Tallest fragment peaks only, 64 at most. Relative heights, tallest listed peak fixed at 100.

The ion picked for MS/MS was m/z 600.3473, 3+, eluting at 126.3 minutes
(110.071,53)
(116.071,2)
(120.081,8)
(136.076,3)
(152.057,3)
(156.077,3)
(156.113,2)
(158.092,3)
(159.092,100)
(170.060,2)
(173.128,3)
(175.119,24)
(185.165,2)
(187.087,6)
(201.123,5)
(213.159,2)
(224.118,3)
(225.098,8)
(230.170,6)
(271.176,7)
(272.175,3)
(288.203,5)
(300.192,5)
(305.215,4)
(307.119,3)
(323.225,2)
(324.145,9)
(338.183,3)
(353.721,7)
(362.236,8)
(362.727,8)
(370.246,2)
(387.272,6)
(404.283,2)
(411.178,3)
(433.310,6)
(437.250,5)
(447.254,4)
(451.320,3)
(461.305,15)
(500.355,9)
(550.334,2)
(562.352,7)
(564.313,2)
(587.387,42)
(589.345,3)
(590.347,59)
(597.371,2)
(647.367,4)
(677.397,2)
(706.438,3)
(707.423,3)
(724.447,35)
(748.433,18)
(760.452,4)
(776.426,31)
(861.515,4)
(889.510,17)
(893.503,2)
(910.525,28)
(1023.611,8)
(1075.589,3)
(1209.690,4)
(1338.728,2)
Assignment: [+304.2071]-GVEWLWHSIVIR
Assignment confidence: firm
Mods: a TMTpro tag on the N-terminus | Elemental formula: C80[13C]7H132N20[15N]2O19 | Monoisotopic mass: 1798.0215 Da | Precursor mass error: -0.8 ppm | Intensity explained: 89% | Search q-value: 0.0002 | Source protein: Plakophilin-2 (PKP2, Q99959) | Residues: 673-684
Peak labels: 175.119: y1; 288.203: y2; 387.272: y3; 500.355: y4; 587.387: y5; 724.447: y6; 362.727: y6(2+); 910.525: y7; 1023.611: y8; 1209.690: y9; 1338.728: y10; 362.236: b1; 461.305: b2; 590.347: b3; 776.426: b4; 889.510: b5; 1075.589: b6; 158.092: y1-17; 271.176: y2-17; 370.246: y3-17; 706.438: y6-18; 707.423: y6-17; 353.721: y6-18(2+); 893.503: y7-17; 447.254: y7-17(2+); 433.310: a2; 562.352: a3; 748.433: a4; 861.515: a5; 173.128: int. SI-28; 185.165: int. IV-28; 201.123: int. SI; 213.159: int. IV; 225.098: int. HS; 300.192: int. SIV; 324.145: int. WH; 338.183: int. HSI; 411.178: int. WHS; 437.250: int. HSIV; 110.071: immonium H; 159.092: immonium W; 305.215: tag ion

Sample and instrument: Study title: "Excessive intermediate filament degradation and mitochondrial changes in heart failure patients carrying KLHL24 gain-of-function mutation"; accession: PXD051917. Sample source (organism): Homo sapiens. The enzyme used for digestion was trypsin. Note that the data were acquired on Orbitrap Exploris 480 with HCD fragmentation.